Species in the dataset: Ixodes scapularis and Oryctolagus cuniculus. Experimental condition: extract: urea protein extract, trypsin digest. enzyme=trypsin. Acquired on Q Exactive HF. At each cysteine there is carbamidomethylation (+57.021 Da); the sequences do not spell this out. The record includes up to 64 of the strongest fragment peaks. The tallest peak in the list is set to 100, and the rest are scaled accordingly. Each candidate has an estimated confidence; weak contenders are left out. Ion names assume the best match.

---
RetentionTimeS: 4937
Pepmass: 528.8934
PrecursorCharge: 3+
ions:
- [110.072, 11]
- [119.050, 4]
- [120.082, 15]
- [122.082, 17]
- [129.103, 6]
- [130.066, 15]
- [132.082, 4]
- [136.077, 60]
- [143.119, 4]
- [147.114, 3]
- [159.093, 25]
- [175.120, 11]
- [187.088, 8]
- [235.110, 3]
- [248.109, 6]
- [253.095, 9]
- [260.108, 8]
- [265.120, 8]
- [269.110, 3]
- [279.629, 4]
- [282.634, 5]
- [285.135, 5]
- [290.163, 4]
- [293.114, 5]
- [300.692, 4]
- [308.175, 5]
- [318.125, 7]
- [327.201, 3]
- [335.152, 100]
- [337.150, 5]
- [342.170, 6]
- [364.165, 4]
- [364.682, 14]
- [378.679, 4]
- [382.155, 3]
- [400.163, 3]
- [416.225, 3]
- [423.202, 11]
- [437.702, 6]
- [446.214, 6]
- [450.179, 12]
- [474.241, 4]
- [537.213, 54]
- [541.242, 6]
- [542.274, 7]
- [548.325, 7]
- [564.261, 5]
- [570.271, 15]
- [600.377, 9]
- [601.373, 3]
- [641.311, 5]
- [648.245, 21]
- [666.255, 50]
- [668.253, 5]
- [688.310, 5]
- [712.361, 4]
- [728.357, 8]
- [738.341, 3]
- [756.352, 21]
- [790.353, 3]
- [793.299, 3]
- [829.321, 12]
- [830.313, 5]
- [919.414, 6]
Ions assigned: 175.120 y1 +R, 335.152 y2 +C, 450.179 y3 +D, 537.213 y4 +S, 269.110 y4²⁺, 666.255 y5 +E, 829.321 y6 +Y, 308.175 b3 +GLH, 423.202 b4 +D, 570.271 b5 +F, 756.352 b6 +W, 378.679 b6²⁺, 919.414 b7 +Y, 318.125 y2-NH3, 648.245 y5-H2O, 290.163 b3-H2O, 738.341 b6-H2O, 143.119 a2, 542.274 a5, 728.357 a6, 253.095 internal-HD, 265.120 internal-YE-CO, 293.114 internal-YE, 400.163 internal-HDF, 110.072 Imm-H, 120.082 Imm-F, 136.077 Imm-Y, 159.093 Imm-W
Ranking: {"GLHDFWYESDCR": 0.99}
Elemental formula: C70H93N19O22S; Calculated mass: 1583.6463 Da; Precursor mass error: +7.6 ppm; Bond coverage: 9 of 11; From protein: Hemelipoglycoprotein, putative (IscW_ISCW021709, B7Q406); Position in protein: 1023-1034; Taxon: Ixodes scapularis; Neutral mass: 1583.658 Da; Order taken from the database: G1-H3